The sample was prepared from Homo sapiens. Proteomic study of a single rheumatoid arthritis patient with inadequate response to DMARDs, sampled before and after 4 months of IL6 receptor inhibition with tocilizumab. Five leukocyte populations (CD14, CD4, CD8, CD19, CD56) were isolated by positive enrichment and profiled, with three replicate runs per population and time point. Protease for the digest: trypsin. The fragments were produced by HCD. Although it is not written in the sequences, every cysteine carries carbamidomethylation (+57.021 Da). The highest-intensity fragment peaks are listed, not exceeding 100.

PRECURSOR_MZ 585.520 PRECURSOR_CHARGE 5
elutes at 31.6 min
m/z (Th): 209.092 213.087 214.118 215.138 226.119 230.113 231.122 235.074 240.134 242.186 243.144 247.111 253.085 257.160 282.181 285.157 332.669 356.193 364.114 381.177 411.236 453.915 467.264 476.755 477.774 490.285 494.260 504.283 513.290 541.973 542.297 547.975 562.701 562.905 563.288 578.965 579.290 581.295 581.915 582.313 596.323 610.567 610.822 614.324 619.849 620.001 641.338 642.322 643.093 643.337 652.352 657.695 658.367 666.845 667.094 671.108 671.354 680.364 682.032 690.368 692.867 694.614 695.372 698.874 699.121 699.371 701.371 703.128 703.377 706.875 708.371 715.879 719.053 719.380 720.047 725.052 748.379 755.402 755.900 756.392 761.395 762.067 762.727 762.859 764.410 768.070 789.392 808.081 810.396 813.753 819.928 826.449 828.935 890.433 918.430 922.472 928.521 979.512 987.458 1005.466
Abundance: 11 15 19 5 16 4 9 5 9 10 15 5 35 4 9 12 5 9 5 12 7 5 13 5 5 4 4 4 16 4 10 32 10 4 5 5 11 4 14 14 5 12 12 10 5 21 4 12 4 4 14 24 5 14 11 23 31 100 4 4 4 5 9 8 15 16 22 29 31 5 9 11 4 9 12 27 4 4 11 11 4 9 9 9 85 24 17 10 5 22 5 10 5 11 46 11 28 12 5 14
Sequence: LKNKHEAMITDLEERLRREEKQR as its M+1 isotope, good, 90%
Cleavages seen: 10 of 22
Source protein: Myosin-9 (MYH9, P35579)
Residues: 1021-1043
Measured neutral mass: 2922.564 Da (M+1 peak)
Peak identities: {"b2+": 242.186, "b7++": 411.236, "y10+++": 467.264, "b8++": 476.755, "y4-H2O+": 542.297, "y12+++": 547.975, "y22^5": 562.701, "y22^5 isotope": 562.905, "precursor-NH3^5": 581.915, "y14+++": 620.001, "b11++": 641.338, "y15+++": 657.695, "y5-H2O+": 671.354, "y16+++": 701.371, "y17+++": 725.052, "y18+++": 768.070, "y19+++": 813.753}